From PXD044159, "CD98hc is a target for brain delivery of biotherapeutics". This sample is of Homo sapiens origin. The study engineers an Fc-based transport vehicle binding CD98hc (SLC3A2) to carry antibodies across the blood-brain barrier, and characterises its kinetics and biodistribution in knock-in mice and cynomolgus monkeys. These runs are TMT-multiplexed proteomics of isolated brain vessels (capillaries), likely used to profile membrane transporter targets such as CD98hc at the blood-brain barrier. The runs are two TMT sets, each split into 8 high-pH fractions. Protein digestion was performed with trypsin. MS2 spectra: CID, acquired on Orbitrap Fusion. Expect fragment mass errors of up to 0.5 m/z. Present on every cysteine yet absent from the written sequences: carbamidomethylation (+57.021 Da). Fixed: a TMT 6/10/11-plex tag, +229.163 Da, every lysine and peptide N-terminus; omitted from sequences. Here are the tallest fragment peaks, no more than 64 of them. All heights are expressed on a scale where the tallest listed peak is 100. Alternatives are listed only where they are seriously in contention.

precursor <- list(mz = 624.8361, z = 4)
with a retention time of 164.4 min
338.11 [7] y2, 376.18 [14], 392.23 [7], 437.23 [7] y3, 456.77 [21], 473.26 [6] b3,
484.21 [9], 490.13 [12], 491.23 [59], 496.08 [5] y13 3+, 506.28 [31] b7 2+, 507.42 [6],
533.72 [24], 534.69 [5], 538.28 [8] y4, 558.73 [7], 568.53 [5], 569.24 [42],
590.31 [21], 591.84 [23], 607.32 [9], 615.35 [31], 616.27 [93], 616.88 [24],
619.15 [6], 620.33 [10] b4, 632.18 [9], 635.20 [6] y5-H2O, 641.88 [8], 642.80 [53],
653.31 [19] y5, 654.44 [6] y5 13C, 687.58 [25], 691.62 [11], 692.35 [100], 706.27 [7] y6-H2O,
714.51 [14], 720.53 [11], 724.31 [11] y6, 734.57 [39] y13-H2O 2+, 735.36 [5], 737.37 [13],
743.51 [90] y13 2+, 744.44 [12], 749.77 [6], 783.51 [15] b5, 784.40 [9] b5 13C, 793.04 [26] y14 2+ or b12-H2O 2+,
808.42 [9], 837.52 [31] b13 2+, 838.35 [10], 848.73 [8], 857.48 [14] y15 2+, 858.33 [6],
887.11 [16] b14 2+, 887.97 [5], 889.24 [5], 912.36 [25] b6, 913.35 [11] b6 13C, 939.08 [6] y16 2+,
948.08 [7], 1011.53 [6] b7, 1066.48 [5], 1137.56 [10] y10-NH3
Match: GVSFYEVPPHLFAVADTVYR (0.99)
Mods: only the fixed ones; Elemental formula: C116[13C]4H175N26[15N]O31; Calculated mass: 2495.3052 Da; Error: +4.0 ppm; Bonds covered: 11 of 19; Protein's organism: Homo sapiens; Neutral mass: 2495.315 Da